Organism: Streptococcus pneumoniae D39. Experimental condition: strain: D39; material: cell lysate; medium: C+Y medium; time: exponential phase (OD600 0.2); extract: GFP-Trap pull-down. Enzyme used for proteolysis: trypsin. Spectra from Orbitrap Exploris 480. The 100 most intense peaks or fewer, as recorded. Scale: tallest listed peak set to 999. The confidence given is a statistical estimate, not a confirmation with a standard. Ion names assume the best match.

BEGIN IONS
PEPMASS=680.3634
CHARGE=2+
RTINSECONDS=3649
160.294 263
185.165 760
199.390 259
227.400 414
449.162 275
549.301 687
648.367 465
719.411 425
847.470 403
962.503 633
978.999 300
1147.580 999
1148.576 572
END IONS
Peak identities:
| m/z | ion |
|---|---|
| 549.301 | y5 |
| 648.367 | y6 |
| 719.411 | y7 |
| 847.470 | y8 |
| 962.503 | y9 |
| 1147.580 | y11 |
| 185.165 | a2 |
| 1148.576 | y11 13C |
Best candidate: VIGQDQAVSSISR
P(correct): 99%
Next best: none
Elemental formula: C56H98N18O21; Monoisotopic mass: 1358.7154 Da; Error: -2.3 ppm; Intensity explained: 77%; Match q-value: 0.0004; Source protein: ATP-dependent Clp protease, ATP-binding subunit (SPD_2022, A0A0H2ZP24); Neutral mass: 1358.712 Da